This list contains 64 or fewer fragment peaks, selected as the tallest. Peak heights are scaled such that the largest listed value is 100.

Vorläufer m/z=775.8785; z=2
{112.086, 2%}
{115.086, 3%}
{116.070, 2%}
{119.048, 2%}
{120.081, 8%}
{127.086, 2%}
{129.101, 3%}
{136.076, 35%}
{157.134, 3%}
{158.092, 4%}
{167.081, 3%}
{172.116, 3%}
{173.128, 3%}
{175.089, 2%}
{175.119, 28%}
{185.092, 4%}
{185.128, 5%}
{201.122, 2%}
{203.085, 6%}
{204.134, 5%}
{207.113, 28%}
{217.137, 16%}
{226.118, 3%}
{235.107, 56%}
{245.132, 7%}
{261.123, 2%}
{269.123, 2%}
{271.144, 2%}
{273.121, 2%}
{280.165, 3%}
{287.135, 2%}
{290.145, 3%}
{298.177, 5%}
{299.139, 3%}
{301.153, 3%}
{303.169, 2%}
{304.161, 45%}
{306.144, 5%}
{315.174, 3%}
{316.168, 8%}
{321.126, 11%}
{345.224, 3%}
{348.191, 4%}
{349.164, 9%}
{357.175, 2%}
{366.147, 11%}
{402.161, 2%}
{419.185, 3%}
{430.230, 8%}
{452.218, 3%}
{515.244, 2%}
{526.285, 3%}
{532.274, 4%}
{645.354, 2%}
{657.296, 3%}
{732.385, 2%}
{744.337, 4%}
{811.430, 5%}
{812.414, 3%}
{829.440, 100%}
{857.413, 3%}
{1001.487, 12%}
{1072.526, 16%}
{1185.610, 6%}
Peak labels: y1 at 175.119; y2 at 304.161; y3 at 419.185; y4 at 532.274; y5 at 645.354; y6 at 732.385; y7 at 829.440; y9 at 1001.487; y10 at 1072.526; y11 at 1185.610; b2 at 235.107; b3 at 366.147; y1-NH3 at 158.092; y2-NH3 at 287.135; y3-NH3 at 402.161; y4-NH3 at 515.244; y7-H2O at 811.430; y7-NH3 at 812.414; a2 at 207.113; internal LA-CO at 157.134; internal PS-H2O at 167.081; internal SI-CO at 173.128; internal AM-CO at 175.089; internal PS at 185.092; internal LA at 185.128; internal SI at 201.122; internal AM at 203.085; internal ML-CO at 217.137; internal ML at 245.132; internal PSI-H2O at 280.165; internal PSI at 298.177; internal AML at 316.168; internal LAGD at 357.175; internal PSILD at 526.285; imm R-NH3 at 112.086; imm Y at 136.076
First choice: YAMLAGDPSILDER (confidence 99%)
Mods: none
Precursor mass error: -1.4 ppm
Explained intensity: 81%
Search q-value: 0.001
Cleavage: one end was not made by the enzyme

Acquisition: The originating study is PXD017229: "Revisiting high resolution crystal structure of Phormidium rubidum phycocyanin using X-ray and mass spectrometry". The sample is from Phormidium rubidum A09DM. Sample conditions: strain: A09DM; material: purified phycocyanin; extract: Trypsin/Lys-C digest. Enzyme: trypsin. The mass spectrometer used for acquisition was Q Exactive.